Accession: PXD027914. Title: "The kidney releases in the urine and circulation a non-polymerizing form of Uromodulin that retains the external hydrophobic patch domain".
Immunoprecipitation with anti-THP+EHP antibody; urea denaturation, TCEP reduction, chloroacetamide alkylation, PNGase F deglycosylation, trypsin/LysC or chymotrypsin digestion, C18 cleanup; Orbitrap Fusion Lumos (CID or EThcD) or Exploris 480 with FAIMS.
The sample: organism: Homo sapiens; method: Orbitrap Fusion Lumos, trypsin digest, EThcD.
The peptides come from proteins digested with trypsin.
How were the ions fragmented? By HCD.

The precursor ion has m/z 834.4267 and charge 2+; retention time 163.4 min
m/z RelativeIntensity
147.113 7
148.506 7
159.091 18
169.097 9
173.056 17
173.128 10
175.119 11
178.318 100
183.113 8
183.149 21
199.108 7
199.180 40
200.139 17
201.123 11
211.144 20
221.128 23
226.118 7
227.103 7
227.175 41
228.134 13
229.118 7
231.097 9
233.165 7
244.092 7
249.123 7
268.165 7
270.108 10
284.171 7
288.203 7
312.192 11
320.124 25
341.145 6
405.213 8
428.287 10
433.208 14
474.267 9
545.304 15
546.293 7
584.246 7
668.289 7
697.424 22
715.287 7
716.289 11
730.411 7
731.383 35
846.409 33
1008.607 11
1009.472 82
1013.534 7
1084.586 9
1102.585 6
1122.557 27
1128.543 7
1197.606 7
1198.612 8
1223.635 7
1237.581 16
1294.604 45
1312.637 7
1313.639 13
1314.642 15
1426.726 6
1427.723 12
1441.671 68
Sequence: ILFGDIYDWAGELR
ID confidence: very strong, 99%
Mods: none; Theoretical neutral mass: 1666.8355 Da; Precursor mass error: +2.0 ppm; Backbone bonds with an ion: 11 of 13; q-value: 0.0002; Observed mass: 1666.839 Da; Order taken from the database: G11-E12
Labelled peaks:
- 159.091: Imm-W
- 173.056: int. GD
- 175.119: y1
- 199.180: a2
- 201.123: int. DI-CO
- 227.175: b2
- 229.118: int. DI
- 288.203: y2
- 320.124: int. FGD
- 433.208: int. LFGD
- 474.267: y4
- 545.304: y5
- 546.293: b5
- 731.383: y6
- 846.409: y7
- 1009.472: y8
- 1122.557: y9
- 1237.581: y10
- 1294.604: y11
- 1441.671: y12